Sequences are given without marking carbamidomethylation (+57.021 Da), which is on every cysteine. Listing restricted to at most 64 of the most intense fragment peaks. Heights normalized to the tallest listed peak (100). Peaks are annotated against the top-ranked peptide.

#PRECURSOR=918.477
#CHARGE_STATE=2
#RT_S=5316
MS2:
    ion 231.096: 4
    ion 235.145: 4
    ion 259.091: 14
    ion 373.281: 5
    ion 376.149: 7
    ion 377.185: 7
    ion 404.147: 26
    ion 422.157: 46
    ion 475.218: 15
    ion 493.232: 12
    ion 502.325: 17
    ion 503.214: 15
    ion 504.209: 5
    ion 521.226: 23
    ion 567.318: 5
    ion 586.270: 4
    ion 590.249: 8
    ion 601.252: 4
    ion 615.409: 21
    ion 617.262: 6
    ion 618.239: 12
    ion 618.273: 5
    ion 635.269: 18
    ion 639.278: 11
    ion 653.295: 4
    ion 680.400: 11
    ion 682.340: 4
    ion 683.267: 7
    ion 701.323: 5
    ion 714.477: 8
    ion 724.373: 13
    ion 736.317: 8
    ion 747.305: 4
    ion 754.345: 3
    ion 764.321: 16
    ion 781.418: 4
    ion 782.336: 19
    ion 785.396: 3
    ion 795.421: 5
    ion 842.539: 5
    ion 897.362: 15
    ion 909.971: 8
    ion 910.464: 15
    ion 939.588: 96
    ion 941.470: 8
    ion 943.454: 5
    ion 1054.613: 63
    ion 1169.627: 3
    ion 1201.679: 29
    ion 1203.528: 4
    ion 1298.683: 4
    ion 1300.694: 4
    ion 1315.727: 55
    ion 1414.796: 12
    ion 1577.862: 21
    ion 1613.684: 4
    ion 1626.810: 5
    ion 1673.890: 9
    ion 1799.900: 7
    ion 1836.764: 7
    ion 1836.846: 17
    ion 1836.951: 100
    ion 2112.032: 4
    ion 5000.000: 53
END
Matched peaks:
231.096	a2
259.091	b2
373.281	y3
377.185	int(YVN)
404.147	b3-18
422.157	b3
493.232	a4
502.325	y4
503.214	b4-18
521.226	b4
567.318	int(PQVLE)
615.409	y5
617.262	b5-18
618.239	b5-17
635.269	b5
680.400	int(PQVLEL)
714.477	y6
754.345	a6
764.321	b6-18
782.336	b6
842.539	y7
897.362	b7
909.971	precursor-17(2+)
910.464	precursor-17(2+) isotope
939.588	y8
1054.613	y9
1201.679	y10
1203.528	b10-18
1315.727	y11
1414.796	y12
1577.862	y13
Likeliest peptide: EEYVNFDPQVLELIK
Chance of being right: 99%
Elemental formula: C85H130N18O27
Explained intensity: 64%
Bond coverage: 11 of 14
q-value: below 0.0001
Order not fixed by the main ion series: L13-K15

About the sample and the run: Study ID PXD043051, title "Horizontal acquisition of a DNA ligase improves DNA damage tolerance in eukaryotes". Sample: Adineta vaga. Sample conditions: material: whole animal soluble protein extract. Protease for the digest: trypsin. Spectra from timsTOF Pro.